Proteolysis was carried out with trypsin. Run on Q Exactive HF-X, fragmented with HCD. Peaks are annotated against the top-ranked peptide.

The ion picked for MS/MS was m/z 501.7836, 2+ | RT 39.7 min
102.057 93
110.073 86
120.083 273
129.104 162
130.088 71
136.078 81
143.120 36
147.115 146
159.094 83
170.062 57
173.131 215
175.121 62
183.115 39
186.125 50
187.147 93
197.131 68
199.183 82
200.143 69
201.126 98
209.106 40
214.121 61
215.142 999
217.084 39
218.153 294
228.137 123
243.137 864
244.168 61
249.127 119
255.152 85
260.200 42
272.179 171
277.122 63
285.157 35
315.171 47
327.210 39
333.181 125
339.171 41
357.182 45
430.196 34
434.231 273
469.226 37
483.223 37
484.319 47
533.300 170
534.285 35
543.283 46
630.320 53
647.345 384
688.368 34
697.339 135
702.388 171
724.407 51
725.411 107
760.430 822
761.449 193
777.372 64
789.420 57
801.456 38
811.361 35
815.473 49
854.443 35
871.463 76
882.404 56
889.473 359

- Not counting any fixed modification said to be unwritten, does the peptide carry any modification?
  None.

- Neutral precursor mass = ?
  The value is 1001.553 Da, the product of (m/z − 1.00728) and 2.

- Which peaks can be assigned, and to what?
  m/z 102.057: Imm-E
m/z 129.104: y1-H2O
m/z 130.088: y1-NH3
m/z 147.115: y1
m/z 186.125: int. NV-CO
m/z 200.143: y2-H2O
m/z 201.126: y2-NH3
m/z 209.106: y4-NH3^2
m/z 214.121: int. NV
m/z 215.142: a2
m/z 217.084: int. TD
m/z 218.153: y2
m/z 228.137: int. IN
m/z 243.137: b2
m/z 315.171: y3-H2O
m/z 327.210: int. INV
m/z 333.181: y3
m/z 339.171: int. EIN-H2O
m/z 357.182: int. EIN
m/z 430.196: int. NVTD
m/z 434.231: y4
m/z 533.300: y5
m/z 630.320: y6-NH3
m/z 647.345: y6
m/z 760.430: y7
m/z 871.463: y8-H2O
m/z 889.473: y8

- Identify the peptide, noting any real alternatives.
  IEINVTDAK
Match probability: 99%

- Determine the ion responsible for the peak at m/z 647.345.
  m/z 647.345 is due to y6, that is, the last 6 residues (NVTDAK), charge 1+.

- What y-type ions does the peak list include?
  y1, y2, y3, y4, y5, y6, y7 and y8.

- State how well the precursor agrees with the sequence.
  A theoretical m/z of 501.7769 puts the error at +13.3 ppm.